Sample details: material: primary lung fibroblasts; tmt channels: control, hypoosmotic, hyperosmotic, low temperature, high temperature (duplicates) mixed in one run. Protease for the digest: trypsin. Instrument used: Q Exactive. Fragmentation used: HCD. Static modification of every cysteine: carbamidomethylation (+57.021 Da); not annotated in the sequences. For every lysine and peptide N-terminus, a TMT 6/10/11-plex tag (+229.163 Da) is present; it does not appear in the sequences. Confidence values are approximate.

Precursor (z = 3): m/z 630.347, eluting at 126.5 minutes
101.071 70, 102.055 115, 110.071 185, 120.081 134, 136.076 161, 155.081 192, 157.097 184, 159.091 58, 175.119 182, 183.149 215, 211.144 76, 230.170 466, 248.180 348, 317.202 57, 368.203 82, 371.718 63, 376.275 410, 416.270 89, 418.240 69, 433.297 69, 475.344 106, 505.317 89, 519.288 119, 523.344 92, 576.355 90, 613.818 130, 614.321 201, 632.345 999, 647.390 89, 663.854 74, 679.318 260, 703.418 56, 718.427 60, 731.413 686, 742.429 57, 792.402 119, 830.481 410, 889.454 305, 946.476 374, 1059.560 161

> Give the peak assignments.
| m/z | ion |
|---|---|
| 175.12 | y1 |
| 418.24 | y4 |
| 519.29 | y5 |
| 679.32 | y6 |
| 792.40 | y7 |
| 889.45 | y8 |
| 946.48 | y9 |
| 1059.56 | y10 |
| 317.20 | b1 |
| 416.27 | b2 |
| 632.35 | b4 |
| 731.41 | b5 |
| 830.48 | b6 |
| 703.42 | a5 |
| 155.08 | internal-GP |
| 157.10 | internal-VG |
| 183.15 | internal-PL-CO |
| 211.14 | internal-PL |
| 230.17 | cleaved tag |

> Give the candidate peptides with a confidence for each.
SVTDVVIGPLCTSVGR
How sure: 0.99

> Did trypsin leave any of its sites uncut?
No site was missed.

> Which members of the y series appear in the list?
y1, y4, y5, y6, y7, y8, y9 and y10.

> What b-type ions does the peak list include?
b1, b2, b4, b5 and b6.

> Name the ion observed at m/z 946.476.
The ion y9 gives the peak at m/z 946.476; it corresponds to the last 9 residues (GPLCTSVGR), charge 1+.